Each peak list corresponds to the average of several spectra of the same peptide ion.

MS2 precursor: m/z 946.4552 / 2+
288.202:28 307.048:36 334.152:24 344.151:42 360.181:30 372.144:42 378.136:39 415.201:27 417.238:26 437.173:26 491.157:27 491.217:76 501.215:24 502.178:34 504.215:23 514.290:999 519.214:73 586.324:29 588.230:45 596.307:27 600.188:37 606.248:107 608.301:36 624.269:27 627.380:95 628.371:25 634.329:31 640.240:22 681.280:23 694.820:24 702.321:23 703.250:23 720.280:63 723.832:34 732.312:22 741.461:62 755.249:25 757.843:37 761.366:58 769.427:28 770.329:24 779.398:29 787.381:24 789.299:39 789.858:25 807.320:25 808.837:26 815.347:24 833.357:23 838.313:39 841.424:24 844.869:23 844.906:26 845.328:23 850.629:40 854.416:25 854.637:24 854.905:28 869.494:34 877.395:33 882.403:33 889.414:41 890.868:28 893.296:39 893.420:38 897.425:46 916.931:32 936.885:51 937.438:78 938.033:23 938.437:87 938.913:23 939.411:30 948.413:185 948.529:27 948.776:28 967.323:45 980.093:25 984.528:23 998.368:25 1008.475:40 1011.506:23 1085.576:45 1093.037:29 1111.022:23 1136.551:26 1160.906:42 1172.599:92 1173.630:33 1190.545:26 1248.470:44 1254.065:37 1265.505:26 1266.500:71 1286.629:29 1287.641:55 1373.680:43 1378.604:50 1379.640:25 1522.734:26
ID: NAGEFSNSTDELIPEIR
ID confidence: 99%
Formula: C80H126N22O31 | Calculated mass: 1890.8959 Da | Explained intensity: 48%
Peaks accounted for: 288.202 y(2)+, 344.151 a(4)+, 372.144 b(4)+, 417.238 y(3)+, 491.217 a(5)+, 501.215 b(5)-H2O+, 502.178 b(5)-NH3+, 514.290 y(4)+, 519.214 b(5)+, 588.230 b(6)-H2O+, 606.248 b(6)+, 627.380 y(5)+, 703.250 b(7)-NH3+, 720.280 b(7)+, 789.299 b(8)-H2O+, 807.320 b(8)+, 844.906 y(15)-H2O++, 869.494 y(7)+, 889.414 y(16)++, 937.438 precursor-H2O++, 984.528 y(8)+, 1085.576 y(9)+, 1172.599 y(10)+, 1248.470 b(12)-NH3+, 1265.505 b(12)+, 1286.629 y(11)+, 1373.680 y(12)+, 1378.604 b(13)+

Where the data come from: Sample source (organism): Zea mays. The data were collected using CID fragmentation.